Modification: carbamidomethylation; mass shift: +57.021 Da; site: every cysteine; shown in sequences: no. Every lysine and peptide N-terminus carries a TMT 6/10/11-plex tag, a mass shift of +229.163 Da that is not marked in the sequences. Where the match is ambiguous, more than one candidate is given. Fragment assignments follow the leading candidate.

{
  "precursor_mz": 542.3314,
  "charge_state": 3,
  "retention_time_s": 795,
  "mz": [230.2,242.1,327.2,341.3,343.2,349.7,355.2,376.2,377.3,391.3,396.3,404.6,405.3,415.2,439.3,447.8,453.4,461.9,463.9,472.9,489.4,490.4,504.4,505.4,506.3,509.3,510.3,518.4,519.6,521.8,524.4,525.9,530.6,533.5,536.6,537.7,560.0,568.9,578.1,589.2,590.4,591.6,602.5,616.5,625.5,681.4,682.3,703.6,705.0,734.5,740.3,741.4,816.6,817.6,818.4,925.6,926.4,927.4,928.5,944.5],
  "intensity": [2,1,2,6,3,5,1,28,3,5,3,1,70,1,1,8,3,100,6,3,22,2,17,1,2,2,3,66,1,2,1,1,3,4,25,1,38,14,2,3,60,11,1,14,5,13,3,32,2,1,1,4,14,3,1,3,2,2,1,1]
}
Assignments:
341.3 → b4^2
376.2 → y1
377.3 → y1 M+1
396.3 → b5-H2O^2
405.3 → b5^2
461.9 → b6^2
463.9 → y6-H2O^2
472.9 → y6^2
489.4 → y2
490.4 → y2 M+1
518.4 → b7^2
536.6 → precursor-H2O^3
560.0 → b8-H2O^2
568.9 → b8^2
590.4 → y3
591.6 → y3 M+1
616.5 → b9-H2O^2
625.5 → b9^2
681.4 → b4
682.3 → b4 M+1
703.6 → y4
816.6 → y5
817.6 → y5 M+1
Call: ANEHQLITLK
How sure: secure, 99%
Elemental formula: C67[13C]8H127N17[15N]2O20; Mass error: +0.6 ppm; Backbone bonds with an ion: 6 of 9; Source protein: Centromere-associated protein E (CENPE, Q02224); Protein positions: 1827-1836; Organism: Homo sapiens; Order not fixed by the main ion series: A1-H4

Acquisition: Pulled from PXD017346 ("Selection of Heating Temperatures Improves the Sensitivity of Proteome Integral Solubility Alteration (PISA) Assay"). Sample: Homo sapiens. Experimental condition: material: cell line lysate. Cleaved with trypsin. Fragmentation by CID; spectra measured on Orbitrap Fusion. Fragment masses are of low resolution, good to about 0.5 m/z.